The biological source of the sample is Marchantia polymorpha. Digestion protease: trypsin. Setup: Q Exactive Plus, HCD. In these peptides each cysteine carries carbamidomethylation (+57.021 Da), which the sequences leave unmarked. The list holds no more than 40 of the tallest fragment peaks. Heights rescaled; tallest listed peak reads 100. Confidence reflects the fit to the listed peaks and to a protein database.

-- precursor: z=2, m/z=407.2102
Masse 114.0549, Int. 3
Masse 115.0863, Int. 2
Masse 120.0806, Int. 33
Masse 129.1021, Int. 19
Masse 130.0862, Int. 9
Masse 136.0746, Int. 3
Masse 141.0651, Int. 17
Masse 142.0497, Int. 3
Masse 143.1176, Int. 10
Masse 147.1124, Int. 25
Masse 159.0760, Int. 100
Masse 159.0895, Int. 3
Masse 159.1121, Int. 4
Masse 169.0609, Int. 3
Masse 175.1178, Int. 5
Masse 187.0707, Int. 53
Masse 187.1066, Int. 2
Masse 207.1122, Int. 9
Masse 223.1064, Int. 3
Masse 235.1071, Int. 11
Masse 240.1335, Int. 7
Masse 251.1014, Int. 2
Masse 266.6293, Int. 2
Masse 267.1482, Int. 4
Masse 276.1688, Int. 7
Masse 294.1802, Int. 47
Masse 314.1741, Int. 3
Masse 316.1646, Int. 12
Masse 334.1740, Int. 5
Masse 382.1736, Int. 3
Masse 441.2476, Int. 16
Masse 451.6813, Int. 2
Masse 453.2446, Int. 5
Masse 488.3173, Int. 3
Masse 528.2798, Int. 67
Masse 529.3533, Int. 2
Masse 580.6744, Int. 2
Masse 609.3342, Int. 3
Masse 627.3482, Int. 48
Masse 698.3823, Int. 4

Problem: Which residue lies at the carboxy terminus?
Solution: The residue is lysine (K).

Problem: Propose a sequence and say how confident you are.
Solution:
1. DAVSFFK (very high, 99%)

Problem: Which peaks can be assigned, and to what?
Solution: a2+ 159.0760, y4+ 528.2798, b2+ 187.0707, y5+ 627.3482, y2+ 294.1802, immonium F 120.0806, y1+ 147.1124, y1-H2O+ 129.1021, y3+ 441.2476, VSF-H2O internal 316.1646, SF internal 235.1071, y1-NH3+ 130.0862, SF-CO internal 207.1122, y2-H2O+ 276.1688, VSF internal 334.1740, y6+ 698.3823, VS-CO internal 159.1121, SFF internal 382.1736, y5++ 314.1741, b2-H2O+ 169.0609, y5-H2O+ 609.3342, VS internal 187.1066